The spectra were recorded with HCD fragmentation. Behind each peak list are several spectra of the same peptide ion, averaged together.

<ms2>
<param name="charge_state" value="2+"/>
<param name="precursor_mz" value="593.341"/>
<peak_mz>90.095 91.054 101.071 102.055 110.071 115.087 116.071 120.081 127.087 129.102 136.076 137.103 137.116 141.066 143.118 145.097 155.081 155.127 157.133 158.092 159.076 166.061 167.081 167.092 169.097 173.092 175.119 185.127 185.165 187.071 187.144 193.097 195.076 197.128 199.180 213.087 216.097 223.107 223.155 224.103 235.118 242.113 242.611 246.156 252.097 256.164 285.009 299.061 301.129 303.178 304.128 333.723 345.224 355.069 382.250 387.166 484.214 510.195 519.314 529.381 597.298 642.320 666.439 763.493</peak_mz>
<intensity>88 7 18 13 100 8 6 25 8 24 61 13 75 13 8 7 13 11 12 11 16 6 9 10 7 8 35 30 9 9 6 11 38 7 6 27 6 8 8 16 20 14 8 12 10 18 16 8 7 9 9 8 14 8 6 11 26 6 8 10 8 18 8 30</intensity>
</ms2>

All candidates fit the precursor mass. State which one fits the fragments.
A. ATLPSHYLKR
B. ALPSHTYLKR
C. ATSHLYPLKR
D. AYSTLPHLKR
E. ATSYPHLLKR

Answer E: ATSYPHLLKR. b and y ion matches: 2 for A, 2 for B, 2 for C, 3 for D and 7 for E.

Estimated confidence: near certain
Identified fragments: 110.071 -> imm(H), 136.076 -> imm(Y), 175.119 -> y1, 763.493 -> y6, 242.113 -> b3-18, 155.081 -> b2-18, 158.092 -> y1-17, 529.381 -> y4, 666.439 -> y5, 173.092 -> b2, 333.723 -> y5(2+), 145.097 -> a2, 382.250 -> y6(2+)